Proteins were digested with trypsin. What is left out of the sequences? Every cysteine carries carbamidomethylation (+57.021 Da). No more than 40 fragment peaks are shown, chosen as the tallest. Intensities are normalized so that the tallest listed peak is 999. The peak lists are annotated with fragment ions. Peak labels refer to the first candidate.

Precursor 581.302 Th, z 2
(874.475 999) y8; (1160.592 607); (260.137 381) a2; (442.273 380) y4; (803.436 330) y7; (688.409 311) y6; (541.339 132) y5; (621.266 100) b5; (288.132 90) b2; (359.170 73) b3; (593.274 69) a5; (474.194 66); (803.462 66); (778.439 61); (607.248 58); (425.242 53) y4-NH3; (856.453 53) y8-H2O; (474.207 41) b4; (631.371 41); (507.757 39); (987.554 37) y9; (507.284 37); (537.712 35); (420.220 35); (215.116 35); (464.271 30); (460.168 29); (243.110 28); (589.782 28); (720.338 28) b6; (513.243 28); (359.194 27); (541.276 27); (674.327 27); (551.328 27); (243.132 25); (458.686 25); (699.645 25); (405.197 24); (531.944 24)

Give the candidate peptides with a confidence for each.
[Carbamyl]-MIADFVPVAR
ID confidence: probable

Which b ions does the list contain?
b2, b3, b4, b5 and b6.

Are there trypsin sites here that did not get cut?
There are none.

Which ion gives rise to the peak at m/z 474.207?
The ion observed at m/z 474.207 is b4. It represents the first 4 residues (MIAD), charge 1+.